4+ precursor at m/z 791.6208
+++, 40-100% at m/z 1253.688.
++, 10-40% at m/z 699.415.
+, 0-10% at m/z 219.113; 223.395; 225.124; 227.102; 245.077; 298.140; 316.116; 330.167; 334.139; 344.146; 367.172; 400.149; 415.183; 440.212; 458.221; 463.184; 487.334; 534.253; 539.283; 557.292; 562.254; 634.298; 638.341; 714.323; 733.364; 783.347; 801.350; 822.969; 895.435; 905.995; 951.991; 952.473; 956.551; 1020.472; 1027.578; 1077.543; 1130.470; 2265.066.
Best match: HGATPYSSVDDMLAQERLDAC(+57.02)LVC(+57.02)TPTR
Match probability: 0.90
Mods: carbamidomethylation on C21 and carbamidomethylation on C24
Formula: C131H211N39O46S3
Share of listed intensity explained: 14%
Backbone bonds with an ion: 7 of 27
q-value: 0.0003
Taxon: Nitrososphaera viennensis
Precursor neutral mass: 3162.454 Da
Annotation: 367.172 b4, 634.298 y5, 714.323 b7, 733.364 y6, 783.347 b8-H2O, 801.350 b8, 895.435 y15++, 1130.470 b11

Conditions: The sample originates from Nitrososphaera viennensis EN76. The sample: strain: EN76; material: cells; treatment: copper limitation (TETA chelator); time: 13 days; extract: TRIzol protein extract. Digested with trypsin. The instrument was Q Exactive Plus. Where isotope peaks gave a fragment's charge, it was converted to its singly charged m/z.